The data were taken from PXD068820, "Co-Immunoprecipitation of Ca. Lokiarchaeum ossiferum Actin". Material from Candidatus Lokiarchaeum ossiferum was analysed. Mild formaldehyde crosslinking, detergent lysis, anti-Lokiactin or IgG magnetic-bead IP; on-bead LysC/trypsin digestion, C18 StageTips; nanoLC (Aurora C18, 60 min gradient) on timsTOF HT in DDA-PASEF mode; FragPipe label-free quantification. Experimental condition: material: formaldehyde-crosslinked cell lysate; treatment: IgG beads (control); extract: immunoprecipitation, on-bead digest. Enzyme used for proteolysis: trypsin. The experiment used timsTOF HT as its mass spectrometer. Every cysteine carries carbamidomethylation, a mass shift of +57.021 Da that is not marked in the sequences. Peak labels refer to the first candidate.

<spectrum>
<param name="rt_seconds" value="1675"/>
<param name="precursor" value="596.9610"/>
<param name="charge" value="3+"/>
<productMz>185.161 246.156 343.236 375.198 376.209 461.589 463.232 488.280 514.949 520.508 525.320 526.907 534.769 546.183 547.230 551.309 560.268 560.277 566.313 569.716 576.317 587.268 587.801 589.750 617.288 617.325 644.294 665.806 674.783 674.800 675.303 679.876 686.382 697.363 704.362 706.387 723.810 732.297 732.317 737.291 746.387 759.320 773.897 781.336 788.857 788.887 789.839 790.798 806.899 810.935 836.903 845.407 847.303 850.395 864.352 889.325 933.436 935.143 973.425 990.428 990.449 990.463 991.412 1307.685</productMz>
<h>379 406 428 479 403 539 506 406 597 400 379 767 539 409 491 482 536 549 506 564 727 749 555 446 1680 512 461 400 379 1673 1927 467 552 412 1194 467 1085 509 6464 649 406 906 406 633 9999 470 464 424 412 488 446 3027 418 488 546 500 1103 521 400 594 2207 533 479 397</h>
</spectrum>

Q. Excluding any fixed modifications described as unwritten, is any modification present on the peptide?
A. No, none.

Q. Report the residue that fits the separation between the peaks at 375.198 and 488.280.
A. The gap amounts to 113.082; the matching residue is leucine or isoleucine (L/I) at residue mass 113.084.

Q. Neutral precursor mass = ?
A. 1787.861 Da; that is (m/z − 1.00728) times 3.

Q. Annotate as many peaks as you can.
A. 246.156 y2, 375.198 y3, 488.280 y4, 617.288 y11++, 617.325 y5, 665.806 y12-H2O++, 674.800 y12++, 675.303 y12++ M+1, 704.362 y6, 723.810 y13-NH3++, 732.317 y13++, 788.857 y14++, 845.407 y15++, 933.436 y8, 973.425 y9-NH3, 990.449 y9

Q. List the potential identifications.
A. VIIDDDKGDNSEIEAR
Estimated confidence: 99%

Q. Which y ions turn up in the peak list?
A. y2, y3, y4, y5, y6, y8, y9, y11, y12, y13, y14 and y15.

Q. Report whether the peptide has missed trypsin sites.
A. missed=1; after K7.

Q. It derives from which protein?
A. ATP-dependent endonuclease (NEF87_004852, A0ABY6I0B8), residues 444 to 459.